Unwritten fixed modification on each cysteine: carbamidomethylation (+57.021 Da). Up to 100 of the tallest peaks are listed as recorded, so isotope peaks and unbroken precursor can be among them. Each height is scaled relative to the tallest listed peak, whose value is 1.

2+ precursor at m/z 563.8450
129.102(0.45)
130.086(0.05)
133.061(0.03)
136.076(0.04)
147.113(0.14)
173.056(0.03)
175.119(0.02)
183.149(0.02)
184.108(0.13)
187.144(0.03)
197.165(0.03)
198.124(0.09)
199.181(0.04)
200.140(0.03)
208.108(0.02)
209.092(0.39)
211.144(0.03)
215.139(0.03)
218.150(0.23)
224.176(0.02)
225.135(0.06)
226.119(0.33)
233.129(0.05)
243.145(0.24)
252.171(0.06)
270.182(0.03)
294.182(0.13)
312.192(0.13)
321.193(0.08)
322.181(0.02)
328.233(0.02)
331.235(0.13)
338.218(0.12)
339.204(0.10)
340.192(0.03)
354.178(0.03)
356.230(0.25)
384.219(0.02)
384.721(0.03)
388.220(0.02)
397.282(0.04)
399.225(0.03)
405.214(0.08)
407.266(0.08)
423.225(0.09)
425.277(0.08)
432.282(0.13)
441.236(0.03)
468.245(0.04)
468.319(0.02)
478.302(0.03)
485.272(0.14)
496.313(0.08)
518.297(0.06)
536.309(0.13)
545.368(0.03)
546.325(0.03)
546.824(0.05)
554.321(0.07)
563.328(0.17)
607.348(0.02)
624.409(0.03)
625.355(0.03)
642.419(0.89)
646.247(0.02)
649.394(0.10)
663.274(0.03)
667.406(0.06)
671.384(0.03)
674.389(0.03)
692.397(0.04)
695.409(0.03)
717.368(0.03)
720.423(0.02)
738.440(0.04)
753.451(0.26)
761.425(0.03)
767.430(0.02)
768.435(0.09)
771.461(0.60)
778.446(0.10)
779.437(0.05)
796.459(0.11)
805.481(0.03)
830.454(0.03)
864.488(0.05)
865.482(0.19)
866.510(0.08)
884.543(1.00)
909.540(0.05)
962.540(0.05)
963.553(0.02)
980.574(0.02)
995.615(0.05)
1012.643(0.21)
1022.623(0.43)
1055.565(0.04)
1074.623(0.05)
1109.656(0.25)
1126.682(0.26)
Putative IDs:
- NKLEPLTIAK (0.99)
Molecular formula: C51H91N13O15 | Calculated monoisotopic mass: 1125.6758 Da | Mass error: -0.3 ppm | Explained intensity: 63% | Bonds covered: 9 of 9 | Protein: Protein kinase domain-containing protein (g.16810, A0A1B6EMR9)
Assigned peaks: y1-18 129.102; y1-17 130.086; y1 147.113; int(PL-28) 183.149; int(LT-28) 187.144; y2-18 200.140; int(PL) 211.144; int(LT) 215.139; y2 218.150; b2-18 225.135; b2-17 226.119; b2 243.145; int(PLT-18) 294.182; int(PLT) 312.192; a3 328.233; y3 331.235; b3-18 338.218; b3-17 339.204; b3 356.230; int(PLTI) 425.277; y4 432.282; int(EPLT) 441.236; b4-17 468.245; b4 485.272; int(PLTIA) 496.313; y5 545.368; y6-18 624.409; y6 642.419; b6 695.409; y7-18 753.451; y7 771.461; b7-18 778.446; b7-17 779.437; b7 796.459; y8 884.543; b8 909.540; b9 980.574; y9-17 995.615; y9 1012.643; p 1126.682

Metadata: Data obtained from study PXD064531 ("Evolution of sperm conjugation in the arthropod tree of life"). Sample conditions: organism: Cuerna striata; material: spermatostyles (pooled from several males); extract: SDS-PAGE gel slice, in-gel tryptic digest; fraction: gel slice 2. Digestion protease: trypsin. Tandem mass spectra were obtained on Orbitrap Fusion Lumos.